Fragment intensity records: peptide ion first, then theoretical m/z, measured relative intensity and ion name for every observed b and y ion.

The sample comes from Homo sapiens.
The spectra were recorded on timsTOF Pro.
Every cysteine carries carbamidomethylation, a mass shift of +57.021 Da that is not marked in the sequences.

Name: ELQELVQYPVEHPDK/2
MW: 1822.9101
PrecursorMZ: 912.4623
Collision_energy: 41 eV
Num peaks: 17
243.13 45 b2
359.19 76 y3
371.19 93 b3
496.25 100 y4
500.24 43 b4
613.32 93 b5
625.29 27 y5
712.39 44 b6
724.36 30 y6
821.42 75 y7
840.45 89 b7
984.48 91 y8
1003.51 47 b8
1112.54 74 y9
1211.61 89 y10
1453.73 9 y12
1465.73 9 b12

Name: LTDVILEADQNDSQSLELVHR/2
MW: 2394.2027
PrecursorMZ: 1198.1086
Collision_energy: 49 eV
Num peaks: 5
429.23 79 b4
542.32 100 b5
653.37 49 y5
655.40 32 b6
853.49 44 y7

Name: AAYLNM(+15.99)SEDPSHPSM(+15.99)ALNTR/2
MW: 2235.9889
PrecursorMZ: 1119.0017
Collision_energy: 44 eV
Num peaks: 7
503.29 42 y4
574.33 44 y5
680.31 100 b6
905.45 34 y8
1011.41 45 b9
1226.59 28 y11
1332.55 21 b12

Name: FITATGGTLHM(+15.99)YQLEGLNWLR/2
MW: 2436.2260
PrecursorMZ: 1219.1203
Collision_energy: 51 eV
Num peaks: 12
362.21 83 b3
433.24 42 b4
474.28 68 y3
534.29 49 b5
749.38 53 b8
758.43 28 y6
887.47 58 y7
999.53 100 b10
1000.56 65 y8
1128.62 38 y9
1291.68 12 y10
1309.62 31 b12

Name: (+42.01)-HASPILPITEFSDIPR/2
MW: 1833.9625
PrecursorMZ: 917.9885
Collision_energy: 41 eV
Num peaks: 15
251.11 62 b2
272.17 8 y2
338.15 55 b3
385.26 52 y3
500.28 52 y4
548.28 43 b5
587.31 46 y5
661.37 100 b6
734.38 40 y6
863.43 39 y7
871.50 18 b8
1174.61 8 y10
1287.69 29 y11
1400.78 8 y12
1497.83 22 y13